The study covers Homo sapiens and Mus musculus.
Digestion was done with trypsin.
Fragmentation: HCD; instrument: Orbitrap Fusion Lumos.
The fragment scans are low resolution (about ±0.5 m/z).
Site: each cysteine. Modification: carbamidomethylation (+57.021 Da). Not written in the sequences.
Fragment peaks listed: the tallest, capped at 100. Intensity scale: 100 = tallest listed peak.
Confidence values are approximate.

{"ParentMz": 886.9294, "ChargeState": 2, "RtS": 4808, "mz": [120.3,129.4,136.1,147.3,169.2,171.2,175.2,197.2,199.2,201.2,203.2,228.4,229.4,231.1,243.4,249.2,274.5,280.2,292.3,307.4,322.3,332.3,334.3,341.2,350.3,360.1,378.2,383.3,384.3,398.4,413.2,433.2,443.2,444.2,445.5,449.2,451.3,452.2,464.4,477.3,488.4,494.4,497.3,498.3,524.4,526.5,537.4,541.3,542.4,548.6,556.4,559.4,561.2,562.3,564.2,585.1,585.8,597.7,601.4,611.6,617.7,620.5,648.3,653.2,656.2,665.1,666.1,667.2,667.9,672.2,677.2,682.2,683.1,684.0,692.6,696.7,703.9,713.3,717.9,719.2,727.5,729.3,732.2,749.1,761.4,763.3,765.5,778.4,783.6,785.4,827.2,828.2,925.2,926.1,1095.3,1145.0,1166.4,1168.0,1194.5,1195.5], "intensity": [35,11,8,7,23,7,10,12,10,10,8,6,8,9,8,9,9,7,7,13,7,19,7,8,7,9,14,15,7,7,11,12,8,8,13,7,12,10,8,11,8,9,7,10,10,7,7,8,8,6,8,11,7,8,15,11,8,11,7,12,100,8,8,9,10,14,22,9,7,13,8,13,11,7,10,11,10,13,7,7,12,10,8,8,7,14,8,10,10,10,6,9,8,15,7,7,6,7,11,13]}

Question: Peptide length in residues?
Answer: Number of residues: 16.

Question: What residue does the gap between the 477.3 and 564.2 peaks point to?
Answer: The interval measures 86.9 and matches serine (S), residue mass 87.0.

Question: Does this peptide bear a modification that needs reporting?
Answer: No modifications to list.

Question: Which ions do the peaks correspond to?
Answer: 120.3: F immonium, 147.3: y1, 203.2: b2, 350.3: b3, 433.2: b4-H2O or y8++, 451.3: b4, 477.3: y4, 561.2: b5-H2O, 562.3: b5-NH3, 564.2: y5, 597.7: y11++, 666.1: b6, 667.2: b6 isotope, 778.4: y7, 1194.5: y11

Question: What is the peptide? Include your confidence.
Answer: DSFTQSLESLTSGLCK [90%]

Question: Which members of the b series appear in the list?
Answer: b2, b3, b4 and b6.

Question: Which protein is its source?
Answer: Lysine-specific demethylase 3B (Kdm3b, Q6ZPY7, Mus musculus), residues 556 to 571.